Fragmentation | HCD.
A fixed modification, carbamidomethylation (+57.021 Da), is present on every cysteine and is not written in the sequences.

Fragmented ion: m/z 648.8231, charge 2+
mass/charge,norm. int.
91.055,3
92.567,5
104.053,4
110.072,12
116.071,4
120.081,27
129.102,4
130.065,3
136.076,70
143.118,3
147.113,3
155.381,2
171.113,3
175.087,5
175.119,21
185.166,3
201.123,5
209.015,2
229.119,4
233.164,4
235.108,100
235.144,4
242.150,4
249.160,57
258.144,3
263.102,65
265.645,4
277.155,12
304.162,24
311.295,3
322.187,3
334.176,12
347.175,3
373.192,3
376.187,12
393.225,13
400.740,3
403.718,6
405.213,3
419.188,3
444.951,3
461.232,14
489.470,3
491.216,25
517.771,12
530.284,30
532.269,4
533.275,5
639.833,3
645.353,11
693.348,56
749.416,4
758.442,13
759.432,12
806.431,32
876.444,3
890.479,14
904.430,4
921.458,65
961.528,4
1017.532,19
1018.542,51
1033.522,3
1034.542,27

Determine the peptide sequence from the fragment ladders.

The 2+ precursor at m/z 648.8231 corresponds to a neutral mass of 1295.632 Da.

Reading from the C-terminal end, the y series starts at water plus a proton (19.018):
y1 175.119: +156.101 = R
y2 322.187: +147.068 = F
y3 393.225: +71.038 = A
y4 530.284: +137.059 = H
y5 693.348: +163.064 = Y
y6 806.431: +113.083 = L/I
y7 921.458: +115.027 = D
y8 1034.542: +113.084 = L/I
Mass difference, last y ion to MH+: 262.10 = possibly D + F, or M + M

Starting from a proton (1.007), the b series reads from the N-terminus:
b2 263.102: +262.095 = possibly D + F, or M + M
b3 376.187: +113.085 = L/I
b4 491.216: +115.029 = D

Combined: [262.095 Da]LDLYHAFR. These steps give only the mass of each gap. L stands for leucine or isoleucine, which have the same mass.

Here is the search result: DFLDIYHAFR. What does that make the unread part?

262.095: DF, 262.095 by calculation
Its calculated mass is 1295.630 Da, and the precursor gives 1295.632.

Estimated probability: 99%
Matched peaks: [(110.072, "immonium H"), (120.081, "immonium F"), (136.076, "immonium Y"), (175.119, "y1"), (201.123, "internal LD-CO"), (229.119, "internal LD"), (235.108, "a2"), (249.160, "internal IY-CO"), (263.102, "b2"), (277.155, "internal IY"), (322.187, "y2"), (347.175, "y5^2"), (376.187, "b3"), (393.225, "y3"), (403.718, "y6^2"), (461.232, "y7^2"), (491.216, "b4"), (517.771, "y8^2"), (530.284, "y4"), (693.348, "y5"), (806.431, "y6"), (921.458, "y7"), (1034.542, "y8")]